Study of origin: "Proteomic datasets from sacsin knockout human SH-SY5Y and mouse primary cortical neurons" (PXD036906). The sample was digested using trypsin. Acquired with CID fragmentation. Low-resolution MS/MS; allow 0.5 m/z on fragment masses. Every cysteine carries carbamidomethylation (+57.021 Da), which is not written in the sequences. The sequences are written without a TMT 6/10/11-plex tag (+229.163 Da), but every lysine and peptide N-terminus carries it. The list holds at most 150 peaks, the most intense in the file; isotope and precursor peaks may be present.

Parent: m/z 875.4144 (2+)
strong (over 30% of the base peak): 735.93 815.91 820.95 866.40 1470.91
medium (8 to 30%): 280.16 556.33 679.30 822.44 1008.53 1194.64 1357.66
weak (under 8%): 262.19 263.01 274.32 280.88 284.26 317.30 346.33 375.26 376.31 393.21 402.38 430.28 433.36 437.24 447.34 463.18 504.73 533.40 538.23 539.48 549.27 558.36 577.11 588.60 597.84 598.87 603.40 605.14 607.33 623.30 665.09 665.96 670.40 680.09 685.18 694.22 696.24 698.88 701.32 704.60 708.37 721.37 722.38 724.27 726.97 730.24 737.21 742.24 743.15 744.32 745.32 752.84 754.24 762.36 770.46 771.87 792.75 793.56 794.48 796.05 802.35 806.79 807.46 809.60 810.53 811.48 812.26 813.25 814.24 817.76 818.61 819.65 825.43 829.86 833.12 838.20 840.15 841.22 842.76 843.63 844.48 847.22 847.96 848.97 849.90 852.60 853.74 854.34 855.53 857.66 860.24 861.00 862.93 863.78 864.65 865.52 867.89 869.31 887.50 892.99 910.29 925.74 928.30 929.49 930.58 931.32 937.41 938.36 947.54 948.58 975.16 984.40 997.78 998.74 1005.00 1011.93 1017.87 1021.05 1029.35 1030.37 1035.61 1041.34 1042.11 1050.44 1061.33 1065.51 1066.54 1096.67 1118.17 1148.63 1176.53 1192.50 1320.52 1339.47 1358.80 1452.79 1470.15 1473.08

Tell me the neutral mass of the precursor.
The neutral mass is 1748.814 Da, from (m/z − 1.00728) × 2.

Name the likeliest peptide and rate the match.
SIQYTDAGEYICT 99%

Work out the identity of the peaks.
262.19: y(2)-H2O
280.16: y(2)
393.21: y(3)
556.33: y(4)
558.36: b(3)
721.37: b(4)
722.38: b(4) 13C
742.24: y(6)
743.15: y(6) 13C
794.48: a(5)
813.25: y(7)
814.24: y(7) 13C
822.44: b(5)
866.40: p-H2O^2
928.30: y(8)
929.49: y(8) 13C
937.41: b(6)
938.36: b(6) 13C
1008.53: b(7)
1029.35: y(9)
1030.37: y(9) 13C
1065.51: b(8)
1066.54: b(8) 13C
1192.50: y(10)
1194.64: b(9)
1357.66: b(10)
1358.80: b(10) 13C
1470.91: b(11)